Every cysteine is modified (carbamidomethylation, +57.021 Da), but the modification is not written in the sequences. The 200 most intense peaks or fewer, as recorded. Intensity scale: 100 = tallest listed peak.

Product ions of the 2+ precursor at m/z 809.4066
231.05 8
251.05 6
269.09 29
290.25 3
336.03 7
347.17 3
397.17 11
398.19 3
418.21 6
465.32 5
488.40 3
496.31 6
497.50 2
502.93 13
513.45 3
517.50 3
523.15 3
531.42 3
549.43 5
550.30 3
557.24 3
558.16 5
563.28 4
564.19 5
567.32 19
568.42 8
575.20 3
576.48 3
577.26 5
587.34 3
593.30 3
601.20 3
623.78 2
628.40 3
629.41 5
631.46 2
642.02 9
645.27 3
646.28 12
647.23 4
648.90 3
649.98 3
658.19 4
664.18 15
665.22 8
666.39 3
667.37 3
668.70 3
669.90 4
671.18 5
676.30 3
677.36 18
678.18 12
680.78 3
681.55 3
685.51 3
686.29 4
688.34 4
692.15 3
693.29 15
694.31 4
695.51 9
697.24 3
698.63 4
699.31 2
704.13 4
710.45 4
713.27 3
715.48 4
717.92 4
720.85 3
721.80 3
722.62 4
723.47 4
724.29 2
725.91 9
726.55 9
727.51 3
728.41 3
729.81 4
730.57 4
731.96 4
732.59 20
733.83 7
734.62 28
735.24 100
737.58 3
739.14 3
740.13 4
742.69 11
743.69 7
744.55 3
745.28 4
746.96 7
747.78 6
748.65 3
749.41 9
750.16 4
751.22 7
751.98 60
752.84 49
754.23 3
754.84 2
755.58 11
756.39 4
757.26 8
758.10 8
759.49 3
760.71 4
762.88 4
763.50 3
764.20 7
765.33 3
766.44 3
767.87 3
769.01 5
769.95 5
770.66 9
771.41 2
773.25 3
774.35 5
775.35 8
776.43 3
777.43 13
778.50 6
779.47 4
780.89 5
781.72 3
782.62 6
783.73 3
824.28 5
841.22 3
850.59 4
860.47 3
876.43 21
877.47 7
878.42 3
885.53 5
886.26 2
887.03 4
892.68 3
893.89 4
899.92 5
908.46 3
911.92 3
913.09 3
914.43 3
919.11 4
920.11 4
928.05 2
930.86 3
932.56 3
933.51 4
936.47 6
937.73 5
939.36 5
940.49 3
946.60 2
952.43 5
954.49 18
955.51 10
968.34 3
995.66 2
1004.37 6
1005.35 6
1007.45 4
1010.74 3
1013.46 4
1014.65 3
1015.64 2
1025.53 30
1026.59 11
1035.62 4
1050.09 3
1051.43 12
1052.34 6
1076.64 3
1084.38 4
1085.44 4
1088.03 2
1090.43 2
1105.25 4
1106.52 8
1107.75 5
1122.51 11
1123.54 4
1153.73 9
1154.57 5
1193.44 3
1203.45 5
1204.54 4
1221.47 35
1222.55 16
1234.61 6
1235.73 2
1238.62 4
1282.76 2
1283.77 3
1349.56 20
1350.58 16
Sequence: DGYEKACQVAVKHL
Confidence: secure, 99%
Runners-up: none
Modifications: only the fixed ones
Monoisotopic mass: 1616.7981 Da
Precursor error: +0.4 ppm
Intensity explained: 31%
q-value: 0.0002
Protein match: T-complex protein 1 subunit epsilon (cct5, Q9UTM4)
Residues: 137-150
Organism: Schizosaccharomyces pombe
Residues the ladder does not order: G2-Y3, Q8-V9, H13-L14
Explained peaks: y2 (269.09); b3 (336.03); y3 (397.17); y3 M+1 (398.19); y4 (496.31); y4 M+1 (497.50); y5 (567.32); y5 M+1 (568.42); b5-18 (575.20); b5 (593.30); y11^2 (642.02); b6-18 (646.28); b6 (664.18); b6 M+1 (665.22); y13^2 (751.98); y7-17 (777.43); y7-17 M+1 (778.50); b7 (824.28); y8 (954.49); y8 M+1 (955.51); y9 (1025.53); y9 M+1 (1026.59); b9 (1051.43); b9 M+1 (1052.34); b10 (1122.51); b10 M+1 (1123.54); y10 (1153.73); y10 M+1 (1154.57); b11-18 (1203.45); b11 (1221.47); b11 M+1 (1222.55); b12 (1349.56); b12 M+1 (1350.58)

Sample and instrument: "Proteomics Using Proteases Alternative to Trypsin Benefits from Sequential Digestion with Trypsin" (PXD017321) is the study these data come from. Material from Schizosaccharomyces pombe OY26 was analysed. Run on LTQ Orbitrap Elite, fragmented with CID. Fragments were measured at unit resolution, so match them within 0.5 m/z.